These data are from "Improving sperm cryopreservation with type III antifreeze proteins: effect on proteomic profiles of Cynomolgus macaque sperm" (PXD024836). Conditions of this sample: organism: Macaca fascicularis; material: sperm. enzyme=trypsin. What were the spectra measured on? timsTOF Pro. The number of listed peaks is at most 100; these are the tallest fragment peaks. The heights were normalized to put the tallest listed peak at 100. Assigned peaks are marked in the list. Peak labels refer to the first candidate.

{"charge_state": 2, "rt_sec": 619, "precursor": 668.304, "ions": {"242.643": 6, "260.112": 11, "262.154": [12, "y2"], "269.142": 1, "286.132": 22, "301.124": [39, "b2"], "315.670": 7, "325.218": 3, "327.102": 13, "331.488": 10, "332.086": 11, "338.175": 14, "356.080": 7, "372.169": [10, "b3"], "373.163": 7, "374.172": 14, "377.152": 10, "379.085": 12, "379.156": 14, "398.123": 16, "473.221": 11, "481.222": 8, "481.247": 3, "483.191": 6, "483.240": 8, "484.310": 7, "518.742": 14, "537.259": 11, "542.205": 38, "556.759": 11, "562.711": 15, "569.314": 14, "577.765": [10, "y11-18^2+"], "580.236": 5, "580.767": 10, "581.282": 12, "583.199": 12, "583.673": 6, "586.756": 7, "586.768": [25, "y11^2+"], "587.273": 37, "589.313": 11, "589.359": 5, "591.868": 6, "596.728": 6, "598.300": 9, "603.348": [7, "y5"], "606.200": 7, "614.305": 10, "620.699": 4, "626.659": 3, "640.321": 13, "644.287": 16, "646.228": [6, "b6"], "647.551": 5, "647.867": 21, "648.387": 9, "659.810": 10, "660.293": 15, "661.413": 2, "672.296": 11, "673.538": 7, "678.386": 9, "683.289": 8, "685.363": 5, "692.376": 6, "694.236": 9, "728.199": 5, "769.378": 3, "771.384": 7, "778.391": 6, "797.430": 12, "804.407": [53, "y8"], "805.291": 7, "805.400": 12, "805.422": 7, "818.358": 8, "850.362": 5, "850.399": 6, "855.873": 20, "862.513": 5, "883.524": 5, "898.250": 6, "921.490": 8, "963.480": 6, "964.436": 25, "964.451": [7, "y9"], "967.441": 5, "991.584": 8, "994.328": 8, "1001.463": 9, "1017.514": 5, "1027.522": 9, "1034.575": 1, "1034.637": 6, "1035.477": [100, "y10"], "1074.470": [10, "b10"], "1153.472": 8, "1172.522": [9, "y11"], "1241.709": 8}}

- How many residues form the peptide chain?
  12 residues.

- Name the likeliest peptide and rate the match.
  YHAC(cam)GGSLLN(deam)SR (95%)

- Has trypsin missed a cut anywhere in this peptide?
  Missed sites: 0.

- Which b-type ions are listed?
  b2, b3, b6 and b10.